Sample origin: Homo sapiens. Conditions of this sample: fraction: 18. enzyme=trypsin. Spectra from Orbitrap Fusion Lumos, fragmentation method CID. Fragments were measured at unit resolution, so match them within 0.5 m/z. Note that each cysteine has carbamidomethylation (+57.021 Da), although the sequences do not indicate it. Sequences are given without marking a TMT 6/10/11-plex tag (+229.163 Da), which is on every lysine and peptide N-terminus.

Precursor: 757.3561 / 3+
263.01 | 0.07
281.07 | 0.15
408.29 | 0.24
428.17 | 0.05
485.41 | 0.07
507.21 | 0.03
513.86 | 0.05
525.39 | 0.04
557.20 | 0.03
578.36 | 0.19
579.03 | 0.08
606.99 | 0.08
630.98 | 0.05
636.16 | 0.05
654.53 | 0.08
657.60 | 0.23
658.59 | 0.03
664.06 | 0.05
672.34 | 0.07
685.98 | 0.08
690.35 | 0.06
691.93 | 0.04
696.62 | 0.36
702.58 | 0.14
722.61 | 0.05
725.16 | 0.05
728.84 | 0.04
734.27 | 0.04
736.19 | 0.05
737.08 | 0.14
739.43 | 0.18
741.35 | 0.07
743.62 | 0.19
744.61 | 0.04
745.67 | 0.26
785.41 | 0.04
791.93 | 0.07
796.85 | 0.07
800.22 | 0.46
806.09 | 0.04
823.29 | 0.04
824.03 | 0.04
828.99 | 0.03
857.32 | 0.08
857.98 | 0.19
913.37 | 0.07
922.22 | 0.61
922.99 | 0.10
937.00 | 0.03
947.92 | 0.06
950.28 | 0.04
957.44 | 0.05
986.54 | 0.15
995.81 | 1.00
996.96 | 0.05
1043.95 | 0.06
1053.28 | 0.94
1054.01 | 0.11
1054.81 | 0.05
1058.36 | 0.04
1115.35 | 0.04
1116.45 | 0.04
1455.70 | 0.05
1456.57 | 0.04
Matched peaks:
263.01	y2-18
281.07	y2
408.29	b5^2
428.17	y3
513.86	b8^2
557.20	y4
578.36	b9^2
606.99	b10^2
654.53	b3-17
657.60	b11^2
672.34	y5
685.98	b12^2
743.62	b13^2
785.41	y6
800.22	b14^2
922.22	b16^2
957.44	y8
986.54	b17-18^2
995.81	b17^2
1053.28	b18^2
1058.36	y9
1115.35	y10
1455.70	y14
1456.57	y14 M+1
Proposed peptide: RVWGSPGGEGTGDLDEFDF [0.99]
Mods: only the fixed ones; Calculated mass: 2269.0490 Da; Precursor error: -1.1 ppm; Intensity explained: 62%; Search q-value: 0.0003; From protein: Protein OS-9 (OS9, Q13438); Protein positions: 649-667; Protein's organism: Homo sapiens; Residues the ladder does not order: R1-S5, P6-G8